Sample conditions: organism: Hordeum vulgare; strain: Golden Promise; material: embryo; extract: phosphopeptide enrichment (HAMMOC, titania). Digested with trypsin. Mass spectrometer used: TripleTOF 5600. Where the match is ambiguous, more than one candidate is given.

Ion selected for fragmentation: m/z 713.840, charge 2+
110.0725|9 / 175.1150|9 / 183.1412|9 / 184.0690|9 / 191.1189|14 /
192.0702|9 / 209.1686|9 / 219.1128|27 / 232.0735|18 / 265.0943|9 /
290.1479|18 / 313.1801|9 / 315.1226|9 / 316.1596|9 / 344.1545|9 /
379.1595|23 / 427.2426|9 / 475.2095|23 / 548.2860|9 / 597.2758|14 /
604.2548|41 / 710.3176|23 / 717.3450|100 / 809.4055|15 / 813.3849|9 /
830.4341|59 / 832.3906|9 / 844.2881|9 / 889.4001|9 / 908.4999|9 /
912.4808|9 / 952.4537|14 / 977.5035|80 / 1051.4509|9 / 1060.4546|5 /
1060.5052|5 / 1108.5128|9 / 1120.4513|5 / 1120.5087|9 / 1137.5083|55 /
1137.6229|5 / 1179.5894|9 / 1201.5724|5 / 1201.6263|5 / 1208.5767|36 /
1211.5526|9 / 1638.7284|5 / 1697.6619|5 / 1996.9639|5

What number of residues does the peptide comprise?
It contains 12 residues.

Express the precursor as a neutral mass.
Neutral mass: 1425.665 Da; formula: (m/z − 1.00728) × 2.

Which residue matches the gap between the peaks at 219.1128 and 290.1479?
The interval measures 71.0351 and matches alanine (A), residue mass 71.0371.

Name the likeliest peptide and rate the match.
AFAC(cam)FLLENADR [confident, 99%]

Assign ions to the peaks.
191.1189 (a2); 219.1128 (b2); 232.0735 (internal AC(cam)); 290.1479 (b3); 344.1545 (y3-NH3); 717.3450 (y6); 830.4341 (y7); 952.4537 (b8); 977.5035 (y8); 1120.5087 (b10-NH3); 1208.5767 (y10)